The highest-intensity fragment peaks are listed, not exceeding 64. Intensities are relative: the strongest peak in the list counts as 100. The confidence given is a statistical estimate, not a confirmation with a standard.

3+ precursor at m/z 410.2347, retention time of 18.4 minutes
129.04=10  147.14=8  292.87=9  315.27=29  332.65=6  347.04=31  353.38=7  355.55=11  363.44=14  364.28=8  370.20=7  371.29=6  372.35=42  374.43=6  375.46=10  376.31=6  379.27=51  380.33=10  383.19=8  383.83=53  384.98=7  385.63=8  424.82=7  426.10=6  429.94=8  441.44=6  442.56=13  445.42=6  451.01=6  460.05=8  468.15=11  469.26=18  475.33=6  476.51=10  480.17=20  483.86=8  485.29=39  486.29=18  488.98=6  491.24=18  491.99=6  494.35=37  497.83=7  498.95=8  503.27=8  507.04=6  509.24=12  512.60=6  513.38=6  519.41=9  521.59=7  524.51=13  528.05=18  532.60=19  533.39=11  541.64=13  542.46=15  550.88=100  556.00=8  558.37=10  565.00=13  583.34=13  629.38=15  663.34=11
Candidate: KLEDNPK(+57.02)SLK, 0.70
What each peak is:
550.88  y9++
372.35  y6++
485.29  b8++
494.35  y8++
347.04  y3
315.27  y5++
469.26  b4-NH3
629.38  y5
129.04  y1-H2O
429.94  y7++
147.14  y1

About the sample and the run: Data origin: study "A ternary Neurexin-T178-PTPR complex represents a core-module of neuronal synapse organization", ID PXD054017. The study covers Mus musculus and Rattus norvegicus. Sample details: material: brain membrane fraction; treatment: affinity purification with anti-RTN4R; method: Orbitrap Elite, CID top10. Protease: trypsin. Fragments were measured at unit resolution, so match them within 0.5 m/z.